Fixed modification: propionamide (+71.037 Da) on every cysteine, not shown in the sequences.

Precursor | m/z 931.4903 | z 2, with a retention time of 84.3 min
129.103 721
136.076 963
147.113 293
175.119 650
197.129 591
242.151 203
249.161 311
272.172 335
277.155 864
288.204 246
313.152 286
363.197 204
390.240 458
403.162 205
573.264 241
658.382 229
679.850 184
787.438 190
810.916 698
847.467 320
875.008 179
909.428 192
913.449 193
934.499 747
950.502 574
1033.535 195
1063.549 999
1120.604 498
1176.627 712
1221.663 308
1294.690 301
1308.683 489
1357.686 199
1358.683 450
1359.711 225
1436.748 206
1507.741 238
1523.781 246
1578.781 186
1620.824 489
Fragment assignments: 175.119 = y1 +R; 363.197 = y3 +ST; 847.467 = y9; 934.499 = y10 +S; 1063.549 = y11 +E; 1176.627 = y12 +L; 1507.741 = y15 +D[-18.0106]YA; 1578.781 = y16 +A; 242.151 = int GLA; 403.162 = int AD[-18.0106]YA; 136.076 = imm. Y
Leading candidate: IGLAD[-18.0106]YALESGGASVISTR
Conf.: tentative
Measured neutral mass: 1860.966 Da

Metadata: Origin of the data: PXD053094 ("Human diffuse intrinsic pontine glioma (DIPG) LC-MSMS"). Sample: Homo sapiens. Sample details: material: anti-Flag immunoprecipitate from whole-cell lysate; extract: Flag affinity pull-down, SDS-PAGE gel bands. Protease used: trypsin. Acquired on Q Exactive HF with HCD.